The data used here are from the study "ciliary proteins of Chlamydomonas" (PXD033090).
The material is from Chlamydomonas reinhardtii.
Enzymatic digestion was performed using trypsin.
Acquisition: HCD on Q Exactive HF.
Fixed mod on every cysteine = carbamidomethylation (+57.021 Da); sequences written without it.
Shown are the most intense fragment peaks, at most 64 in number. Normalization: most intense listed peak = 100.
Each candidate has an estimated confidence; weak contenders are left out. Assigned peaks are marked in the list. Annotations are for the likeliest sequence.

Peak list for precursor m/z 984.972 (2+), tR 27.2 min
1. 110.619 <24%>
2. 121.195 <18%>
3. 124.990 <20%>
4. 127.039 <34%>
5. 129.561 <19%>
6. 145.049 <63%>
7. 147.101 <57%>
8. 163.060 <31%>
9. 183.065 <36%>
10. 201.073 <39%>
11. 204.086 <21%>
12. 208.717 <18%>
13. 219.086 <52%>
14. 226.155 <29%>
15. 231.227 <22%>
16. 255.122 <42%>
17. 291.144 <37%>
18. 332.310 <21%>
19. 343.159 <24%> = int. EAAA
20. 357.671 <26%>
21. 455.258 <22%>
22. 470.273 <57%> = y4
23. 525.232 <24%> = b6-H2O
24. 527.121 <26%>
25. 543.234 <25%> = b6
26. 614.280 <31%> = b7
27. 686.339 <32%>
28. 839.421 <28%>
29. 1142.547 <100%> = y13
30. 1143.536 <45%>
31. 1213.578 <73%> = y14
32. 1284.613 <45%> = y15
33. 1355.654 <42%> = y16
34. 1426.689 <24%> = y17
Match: EEAAAAAAAAGGGGSASAQPTPR (90%)
Modified residues: none
Molecular formula: C79H129N27O32
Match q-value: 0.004
Neutral mass: 1967.929 Da
Order not fixed by the main ion series: E1-A6, G11-Q19, P20-R23